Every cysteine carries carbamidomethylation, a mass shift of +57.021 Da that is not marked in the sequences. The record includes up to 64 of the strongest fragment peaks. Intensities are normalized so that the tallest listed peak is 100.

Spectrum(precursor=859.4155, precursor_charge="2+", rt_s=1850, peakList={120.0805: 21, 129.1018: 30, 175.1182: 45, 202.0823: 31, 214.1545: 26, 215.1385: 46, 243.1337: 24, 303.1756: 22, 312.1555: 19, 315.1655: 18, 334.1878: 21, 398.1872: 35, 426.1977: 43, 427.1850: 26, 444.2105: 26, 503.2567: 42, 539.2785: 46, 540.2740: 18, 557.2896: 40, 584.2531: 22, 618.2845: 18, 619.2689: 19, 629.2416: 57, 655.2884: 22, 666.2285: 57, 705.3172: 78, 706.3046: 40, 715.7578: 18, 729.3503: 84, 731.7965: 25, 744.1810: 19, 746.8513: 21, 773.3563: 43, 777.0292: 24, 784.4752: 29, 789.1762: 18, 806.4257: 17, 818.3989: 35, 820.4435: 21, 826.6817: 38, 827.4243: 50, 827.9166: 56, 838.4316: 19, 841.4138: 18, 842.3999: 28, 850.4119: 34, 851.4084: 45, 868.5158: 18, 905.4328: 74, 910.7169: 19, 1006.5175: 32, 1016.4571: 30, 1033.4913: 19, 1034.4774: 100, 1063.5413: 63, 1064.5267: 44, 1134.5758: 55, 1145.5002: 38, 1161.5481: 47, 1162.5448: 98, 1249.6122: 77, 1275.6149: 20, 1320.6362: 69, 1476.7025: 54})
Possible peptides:
- M[+15.9949]LHADAGPAACYVLGR: 0.99
Calculated monoisotopic mass: 1716.8076 Da
Explained intensity: 24%
Cleavages seen: 8 of 15
Observed mass: 1716.816 Da
Order not shown by the fragments: M1-L2, P8-A9, A10-G15
Assigned peaks: 175.1182 = y1, 334.1878 = b3-CH4SO, 398.1872 = b3, 584.2531 = b5, 655.2884 = b6, 729.3503 = y14^2, 838.4316 = y7, 850.4119 = p-H2O^2, 1006.5175 = y9, 1063.5413 = y10, 1134.5758 = y11, 1249.6122 = y12, 1320.6362 = y13

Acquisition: Protease for the digest: trypsin. Tandem mass spectra were obtained on LTQ Orbitrap Elite by means of HCD fragmentation.